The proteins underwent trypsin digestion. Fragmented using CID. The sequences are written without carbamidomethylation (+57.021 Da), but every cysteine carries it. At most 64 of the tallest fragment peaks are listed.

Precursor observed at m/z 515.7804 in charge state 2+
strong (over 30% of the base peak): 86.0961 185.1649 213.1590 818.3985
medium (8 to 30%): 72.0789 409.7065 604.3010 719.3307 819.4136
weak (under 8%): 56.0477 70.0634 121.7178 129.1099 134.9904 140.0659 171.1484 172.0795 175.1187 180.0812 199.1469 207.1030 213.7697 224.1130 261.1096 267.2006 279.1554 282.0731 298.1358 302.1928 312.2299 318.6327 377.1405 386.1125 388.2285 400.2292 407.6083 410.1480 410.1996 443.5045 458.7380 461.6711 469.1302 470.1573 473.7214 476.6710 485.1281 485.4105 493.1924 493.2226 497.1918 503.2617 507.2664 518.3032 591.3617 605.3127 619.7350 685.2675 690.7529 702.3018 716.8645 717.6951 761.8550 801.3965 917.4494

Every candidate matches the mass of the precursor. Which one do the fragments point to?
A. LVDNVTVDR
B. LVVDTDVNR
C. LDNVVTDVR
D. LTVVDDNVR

Choice B (LVVDTDVNR). For the b and y ions, the match counts are 4 for A, 9 for B, 1 for C and 3 for D.

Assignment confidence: 99%
Identified fragments: y1 at 175.12, y3 at 388.23, y4 at 503.26, y5 at 604.30, y6 at 719.33, y7 at 818.40, y7 2+ at 409.71, b2 at 213.16, b3 at 312.23, y6-NH3 at 702.30, a2 at 185.16, p-NH3 2+ at 507.27, imm. V at 72.08, imm. L/I at 86.10